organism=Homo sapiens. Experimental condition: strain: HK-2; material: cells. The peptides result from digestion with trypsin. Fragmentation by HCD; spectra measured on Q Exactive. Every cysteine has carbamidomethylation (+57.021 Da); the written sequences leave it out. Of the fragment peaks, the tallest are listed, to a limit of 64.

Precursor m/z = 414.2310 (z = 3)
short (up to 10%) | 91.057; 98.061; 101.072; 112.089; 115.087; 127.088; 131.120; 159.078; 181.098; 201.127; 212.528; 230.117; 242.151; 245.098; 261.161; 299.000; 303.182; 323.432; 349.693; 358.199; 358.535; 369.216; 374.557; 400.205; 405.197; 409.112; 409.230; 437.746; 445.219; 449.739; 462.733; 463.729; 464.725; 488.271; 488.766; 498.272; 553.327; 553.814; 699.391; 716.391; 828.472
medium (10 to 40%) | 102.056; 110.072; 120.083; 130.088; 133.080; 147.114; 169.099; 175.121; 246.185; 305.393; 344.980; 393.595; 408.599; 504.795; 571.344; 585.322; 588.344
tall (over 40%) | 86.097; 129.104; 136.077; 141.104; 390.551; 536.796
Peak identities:
y1 +K 147.114
y2 +V 246.185
y8²⁺ 488.271
y9²⁺ +P 536.796
y9³⁺ 358.199
y10²⁺ +P 585.322
y10³⁺ 390.551
b2 +AP 169.099
y1-H2O 129.104
y1-NH3 130.088
y9-CH4SO²⁺ 504.795
y10-CH4SO²⁺ 553.327
a2 141.104
imm. E 102.056
y9³⁺+i 358.535
Proposed sequence: APPM[Oxidation]EKPEVVK
ID confidence: 98%
Modified residues: oxidation on M4; Theoretical neutral mass: 1239.6533 Da; Precursor error: +14.4 ppm; Taxon: Homo sapiens; Measured neutral mass: 1239.671 Da; Order not fixed by the main ion series: M4-V9